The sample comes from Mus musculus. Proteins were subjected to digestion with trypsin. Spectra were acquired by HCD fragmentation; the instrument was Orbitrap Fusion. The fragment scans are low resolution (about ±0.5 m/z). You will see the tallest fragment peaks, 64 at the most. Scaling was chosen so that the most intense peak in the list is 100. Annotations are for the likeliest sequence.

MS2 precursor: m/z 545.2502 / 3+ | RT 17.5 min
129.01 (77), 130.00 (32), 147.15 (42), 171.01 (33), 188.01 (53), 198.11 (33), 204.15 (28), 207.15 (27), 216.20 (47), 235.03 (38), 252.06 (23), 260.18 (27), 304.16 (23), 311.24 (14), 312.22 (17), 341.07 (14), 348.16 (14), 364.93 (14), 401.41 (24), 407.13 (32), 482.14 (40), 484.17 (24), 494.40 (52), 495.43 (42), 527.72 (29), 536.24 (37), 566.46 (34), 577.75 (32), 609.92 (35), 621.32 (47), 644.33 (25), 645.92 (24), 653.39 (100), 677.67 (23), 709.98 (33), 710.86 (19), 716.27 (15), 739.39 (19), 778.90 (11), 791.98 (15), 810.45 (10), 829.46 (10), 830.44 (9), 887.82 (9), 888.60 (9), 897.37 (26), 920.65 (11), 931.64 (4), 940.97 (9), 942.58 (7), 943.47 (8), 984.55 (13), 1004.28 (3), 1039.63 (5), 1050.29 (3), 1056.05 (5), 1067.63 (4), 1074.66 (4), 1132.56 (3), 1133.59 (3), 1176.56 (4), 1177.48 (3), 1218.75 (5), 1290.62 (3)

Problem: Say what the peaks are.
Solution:
y13^2+	653.39
y1-18	129.01
a2	188.01
b2	216.20
y1	147.15
y12^2+	609.92
y11^2+	566.46
b2-18	198.11
y14^2+	709.98
y12^3+	407.13
y2	204.15
y9	897.37
y13-18^2+	644.33
y7	739.39
b3-17	312.22
b14^2+	716.27
b3-18	311.24
y3	341.07
y10	984.55
y8	810.45

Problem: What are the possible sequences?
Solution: NTLSSFSSAHM[+15.9949]GGHGK
Probability correct: 99%

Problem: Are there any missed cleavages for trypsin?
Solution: The peptide contains none.

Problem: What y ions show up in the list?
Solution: y1, y2, y3, y7, y8, y9, y10, y11, y12, y13 and y14.